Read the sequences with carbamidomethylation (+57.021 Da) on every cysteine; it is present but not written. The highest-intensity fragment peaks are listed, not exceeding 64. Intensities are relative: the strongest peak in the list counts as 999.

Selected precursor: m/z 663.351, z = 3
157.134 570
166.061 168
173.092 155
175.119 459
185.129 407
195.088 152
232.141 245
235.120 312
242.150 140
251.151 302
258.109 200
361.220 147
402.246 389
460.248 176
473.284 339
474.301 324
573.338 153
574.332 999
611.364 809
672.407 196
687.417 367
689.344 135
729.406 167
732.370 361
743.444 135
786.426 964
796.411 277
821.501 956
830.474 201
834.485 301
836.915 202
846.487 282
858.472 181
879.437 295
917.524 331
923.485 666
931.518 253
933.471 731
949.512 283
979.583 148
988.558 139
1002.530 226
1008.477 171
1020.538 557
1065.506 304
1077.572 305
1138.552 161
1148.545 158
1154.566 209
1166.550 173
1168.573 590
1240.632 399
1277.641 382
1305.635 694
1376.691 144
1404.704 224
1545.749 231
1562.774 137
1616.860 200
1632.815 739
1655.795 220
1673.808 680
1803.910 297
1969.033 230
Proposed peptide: ALIQQGHYQDFLTAGVAR (99%)
Modified residues: none | Elemental formula: C89H138N26O26 | Calculated monoisotopic mass: 1987.0276 Da | Matched intensity: 31% | Protein match: EPTC-inducible aldehyde dehydrogenase (thcA, A0ABY3YSX5) | Protein's organism: Streptomyces rimosus | Neutral mass: 1987.031 Da
What each peak is:
157.134 570 a_2+
166.061 168 none
173.092 155 none
175.119 459 y_1+
185.129 407 b_2+
195.088 152 none
232.141 245 none
235.120 312 none
242.150 140 none
251.151 302 none
258.109 200 none
361.220 147 none
402.246 389 y_4+
460.248 176 none
473.284 339 y_5+
474.301 324 none
573.338 153 none
574.332 999 y_6+
611.364 809 none
672.407 196 none
687.417 367 y_7+
689.344 135 y_12++
729.406 167 none
732.370 361 none
743.444 135 none
786.426 964 none
796.411 277 none
821.501 956 none
830.474 201 none
834.485 301 y_8+
836.915 202 y_15-H2O++
846.487 282 none
858.472 181 none
879.437 295 none
917.524 331 none
923.485 666 none
931.518 253 none
933.471 731 none
949.512 283 y_9+
979.583 148 none
988.558 139 none
1002.530 226 none
1008.477 171 none
1020.538 557 none
1065.506 304 none
1077.572 305 y_10+
1138.552 161 none
1148.545 158 none
1154.566 209 b_10+
1166.550 173 none
1168.573 590 none
1240.632 399 y_11+
1277.641 382 none
1305.635 694 none
1376.691 144 none
1404.704 224 none
1545.749 231 y_14-NH3+
1562.774 137 y_14+
1616.860 200 none
1632.815 739 none
1655.795 220 none
1673.808 680 y_15-NH3+
1803.910 297 y_16+
1969.033 230 none

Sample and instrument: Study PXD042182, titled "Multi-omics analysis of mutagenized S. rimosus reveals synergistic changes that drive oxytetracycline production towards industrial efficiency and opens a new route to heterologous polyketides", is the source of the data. The sample is from Streptomyces rimosus subsp. rimosus. Sample conditions: material: cells. Proteins were proteolysed with trypsin. The instrument was Q Exactive HF. Note that fragments of known charge are reported as if singly charged.